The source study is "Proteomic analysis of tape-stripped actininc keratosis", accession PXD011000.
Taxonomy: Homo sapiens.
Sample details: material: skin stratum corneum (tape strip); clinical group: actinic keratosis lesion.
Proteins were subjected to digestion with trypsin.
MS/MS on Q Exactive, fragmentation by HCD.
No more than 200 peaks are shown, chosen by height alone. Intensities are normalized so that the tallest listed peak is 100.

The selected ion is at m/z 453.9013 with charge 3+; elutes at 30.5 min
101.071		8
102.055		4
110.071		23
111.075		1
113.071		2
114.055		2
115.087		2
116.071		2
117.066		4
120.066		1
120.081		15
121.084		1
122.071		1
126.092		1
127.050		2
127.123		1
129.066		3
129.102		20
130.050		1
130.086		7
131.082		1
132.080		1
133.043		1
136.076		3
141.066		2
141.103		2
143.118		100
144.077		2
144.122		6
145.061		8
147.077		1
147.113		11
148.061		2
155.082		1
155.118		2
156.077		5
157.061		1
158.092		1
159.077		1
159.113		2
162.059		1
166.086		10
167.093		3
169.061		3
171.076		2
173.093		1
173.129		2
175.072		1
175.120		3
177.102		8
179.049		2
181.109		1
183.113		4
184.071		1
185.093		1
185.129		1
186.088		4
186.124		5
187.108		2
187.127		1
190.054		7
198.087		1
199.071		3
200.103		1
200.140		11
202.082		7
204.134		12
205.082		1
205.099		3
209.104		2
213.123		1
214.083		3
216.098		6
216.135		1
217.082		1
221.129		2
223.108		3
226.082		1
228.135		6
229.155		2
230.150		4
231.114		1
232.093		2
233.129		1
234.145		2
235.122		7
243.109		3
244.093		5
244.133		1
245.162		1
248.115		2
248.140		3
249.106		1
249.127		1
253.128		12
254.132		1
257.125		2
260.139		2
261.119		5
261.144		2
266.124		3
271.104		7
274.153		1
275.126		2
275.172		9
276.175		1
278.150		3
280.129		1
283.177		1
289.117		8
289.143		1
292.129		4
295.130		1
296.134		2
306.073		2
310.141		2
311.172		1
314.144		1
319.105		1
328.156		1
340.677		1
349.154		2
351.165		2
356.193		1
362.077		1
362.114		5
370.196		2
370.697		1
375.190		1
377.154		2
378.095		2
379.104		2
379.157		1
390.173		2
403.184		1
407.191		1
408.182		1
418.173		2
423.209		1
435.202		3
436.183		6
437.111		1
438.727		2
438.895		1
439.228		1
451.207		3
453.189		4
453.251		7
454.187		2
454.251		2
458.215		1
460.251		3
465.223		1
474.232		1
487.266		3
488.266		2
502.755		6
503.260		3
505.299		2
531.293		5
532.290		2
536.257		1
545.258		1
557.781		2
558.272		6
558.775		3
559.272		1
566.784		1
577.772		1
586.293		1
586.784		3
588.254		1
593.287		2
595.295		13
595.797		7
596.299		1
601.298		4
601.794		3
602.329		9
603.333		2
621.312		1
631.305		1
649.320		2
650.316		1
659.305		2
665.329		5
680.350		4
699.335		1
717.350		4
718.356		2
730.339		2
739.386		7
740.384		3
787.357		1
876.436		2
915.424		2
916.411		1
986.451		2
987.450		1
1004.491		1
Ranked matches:
#1 (+57.02)-LGQGAHHAAGQAGK | 85%
Theoretical neutral mass: 1358.6803 Da
Share of listed intensity explained: 48%
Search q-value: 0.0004
Organism: Homo sapiens
Observed mass: 1358.682 Da
Residues the ladder does not order: G4-A5, G10-Q11
Matched peaks:
143.118 → a1
110.071 → imm. H
129.102 → y1-H2O
595.295 → y13++
204.134 → y2
200.140 → a2
147.113 → y1
275.172 → y3
602.329 → y7
101.071 → imm. Q
595.797 → y13++ isotope
739.386 → y8
130.086 → y1-NH3
144.122 → a1 isotope
228.135 → b2
502.755 → y11++
558.272 → y12-NH3++
531.293 → y6
186.124 → y2-H2O
680.350 → p++
186.088 → GQ internal
243.109 → GQG internal
460.251 → y5
266.124 → GAH internal
586.784 → y13-NH3++
503.260 → y11++ isotope
740.384 → y8 isotope
129.066 → GA internal
558.775 → y12-NH3++ isotope
603.333 → y7 isotope
257.125 → QGA internal
438.727 → y9++
187.108 → y2-NH3
370.196 → y8++
209.104 → AH internal
275.126 → HH internal
439.228 → y9++ isotope
158.092 → GQ-CO internal
370.697 → y8++ isotope
596.299 → y13++ 2nd isotope
621.312 → b6
356.193 → b3
181.109 → AH-CO internal
566.784 → y12++
111.075 → imm. H isotope
276.175 → y3 isotope
314.144 → GQGA internal
187.127 → y2-H2O isotope
403.184 → GAHH internal
200.103 → QA internal
559.272 → y12-NH3++ 2nd isotope